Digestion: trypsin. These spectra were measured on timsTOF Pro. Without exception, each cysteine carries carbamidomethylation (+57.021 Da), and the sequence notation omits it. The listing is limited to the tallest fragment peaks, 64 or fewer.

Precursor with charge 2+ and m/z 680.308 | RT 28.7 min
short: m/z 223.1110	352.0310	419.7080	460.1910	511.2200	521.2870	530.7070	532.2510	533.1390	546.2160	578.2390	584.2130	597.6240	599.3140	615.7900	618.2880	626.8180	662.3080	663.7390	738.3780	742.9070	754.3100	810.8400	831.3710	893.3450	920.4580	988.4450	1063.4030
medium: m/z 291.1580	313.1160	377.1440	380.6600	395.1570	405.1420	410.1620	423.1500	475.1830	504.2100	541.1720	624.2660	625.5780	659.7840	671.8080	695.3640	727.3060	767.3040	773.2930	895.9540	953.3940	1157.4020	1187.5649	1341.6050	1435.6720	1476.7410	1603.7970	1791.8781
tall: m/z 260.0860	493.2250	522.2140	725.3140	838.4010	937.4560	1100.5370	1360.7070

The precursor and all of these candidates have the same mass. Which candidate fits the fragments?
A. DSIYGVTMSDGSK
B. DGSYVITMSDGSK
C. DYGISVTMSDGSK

B, which is DGSYVITMSDGSK.

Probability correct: 99%
Assignments: 838.4010 (y8) | 725.3140 (y7) | 937.4560 (y9) | 522.2140 (b5) | 493.2250 (y5) | 260.0860 (b3) | 1100.5370 (y10) | 405.1420 (b4-H2O) | 423.1500 (b4) | 624.2660 (y6) | 395.1570 (a4) | 504.2100 (b5-H2O) | 671.8080 (parent-NH3^2) | 1187.5649 (y11) | 419.7080 (y8^2)